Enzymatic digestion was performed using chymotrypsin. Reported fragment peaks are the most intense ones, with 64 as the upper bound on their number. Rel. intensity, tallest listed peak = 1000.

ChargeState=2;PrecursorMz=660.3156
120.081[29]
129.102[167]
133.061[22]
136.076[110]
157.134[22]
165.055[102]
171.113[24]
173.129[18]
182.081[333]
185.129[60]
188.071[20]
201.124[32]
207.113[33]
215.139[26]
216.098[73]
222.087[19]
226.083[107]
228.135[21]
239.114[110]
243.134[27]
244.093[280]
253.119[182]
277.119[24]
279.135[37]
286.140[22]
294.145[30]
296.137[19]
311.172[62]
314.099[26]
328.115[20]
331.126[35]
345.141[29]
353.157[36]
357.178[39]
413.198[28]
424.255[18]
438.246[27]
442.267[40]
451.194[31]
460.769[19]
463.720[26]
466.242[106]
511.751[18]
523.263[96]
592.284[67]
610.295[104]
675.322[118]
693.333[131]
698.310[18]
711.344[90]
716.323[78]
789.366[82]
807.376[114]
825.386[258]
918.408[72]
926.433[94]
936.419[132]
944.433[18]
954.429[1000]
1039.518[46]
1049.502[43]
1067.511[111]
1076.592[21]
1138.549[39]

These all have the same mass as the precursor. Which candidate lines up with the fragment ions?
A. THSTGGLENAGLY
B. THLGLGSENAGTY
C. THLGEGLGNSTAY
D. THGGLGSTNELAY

Option D. Matched b and y ions: 3 for A, 3 for B, 5 for C and 14 for D.

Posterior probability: 0.99
Matched peaks: y1 (182.081), y2 (253.119), b2 (239.114), b3 (296.137), b4 (353.157), b5 (466.242), b6 (523.263), b7 (610.295), b8 (711.344), b9 (825.386), b9^2+ (413.198), b10 (954.429), b11 (1067.511), b12 (1138.549), b7-H2O (592.284), b8-H2O (693.333), b9-H2O (807.376), b10-H2O (936.419), b11-H2O (1049.502), a5 (438.246), a10 (926.433), a11 (1039.518), int. LA-CO (157.134), int. GL (171.113), int. LA (185.129), int. EL-CO (215.139), int. TN (216.098), int. NE-H2O (226.083), int. GGL (228.135), int. EL (243.134), int. NE (244.093), int. TNE (345.141), int. NEL (357.178), immonium Y (136.076)